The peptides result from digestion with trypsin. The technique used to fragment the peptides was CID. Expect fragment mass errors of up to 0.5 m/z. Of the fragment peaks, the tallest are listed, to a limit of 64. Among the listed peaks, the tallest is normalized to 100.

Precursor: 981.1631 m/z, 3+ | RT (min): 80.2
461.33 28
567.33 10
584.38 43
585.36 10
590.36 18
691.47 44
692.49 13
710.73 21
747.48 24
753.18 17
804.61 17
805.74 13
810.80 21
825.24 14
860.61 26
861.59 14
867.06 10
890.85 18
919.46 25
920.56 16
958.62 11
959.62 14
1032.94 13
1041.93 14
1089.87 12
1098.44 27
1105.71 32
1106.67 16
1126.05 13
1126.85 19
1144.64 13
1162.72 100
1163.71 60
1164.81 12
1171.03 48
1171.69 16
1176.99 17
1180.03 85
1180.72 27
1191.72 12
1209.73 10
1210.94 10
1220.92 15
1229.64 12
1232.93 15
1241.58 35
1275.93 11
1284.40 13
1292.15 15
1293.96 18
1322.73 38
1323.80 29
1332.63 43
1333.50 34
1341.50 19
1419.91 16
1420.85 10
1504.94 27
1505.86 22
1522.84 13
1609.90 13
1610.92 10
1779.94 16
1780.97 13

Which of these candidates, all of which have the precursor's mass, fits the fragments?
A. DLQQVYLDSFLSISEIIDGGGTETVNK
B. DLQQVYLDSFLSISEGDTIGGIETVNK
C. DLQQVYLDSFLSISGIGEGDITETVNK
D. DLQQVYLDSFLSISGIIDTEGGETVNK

DLQQVYLDSFLSISGIGEGDITETVNK, labeled C.

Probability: 0.99
Identified fragments: 461.33 = y4+, 590.36 = y5+, 691.47 = y6+, 804.61 = y7+, 1105.71 = y10+, 1162.72 = y11+, 1275.93 = y12+, 1332.63 = y13+, 1419.91 = y14+, 710.73 = y14++, 810.80 = y16++, 867.06 = y17++, 1041.93 = y20++, 1098.44 = y21++, 1180.03 = y22++, 584.38 = b5+, 747.48 = b6+, 860.61 = b7+, 1209.73 = b10+, 1322.73 = b11+, 1522.84 = b13+, 1609.90 = b14+, 1779.94 = b16+, 890.85 = b16++, 1126.05 = b21++, 1176.99 = b22++, 1241.58 = b23++, 1341.50 = b25++, 959.62 = y9-NH3+, 1144.64 = y11-H2O+, 1284.40 = y24-H2O++, 567.33 = b5-NH3+, 1191.72 = b10-H2O+, 753.18 = b13-H2O++, 825.24 = b15-H2O++, 919.46 = y8+ or b17++, 958.62 = b8-NH3+ or y9-H2O+, 585.36 = b5+ iso1, 692.49 = y6+ iso1, 861.59 = b7+ iso1, 1106.67 = y10+ iso1, 1163.71 = y11+ iso1, 1323.80 = b11+ iso1, 1333.50 = y13+ iso1, 1420.85 = y14+ iso1, 1610.92 = b14+ iso1, 1780.97 = b16+ iso1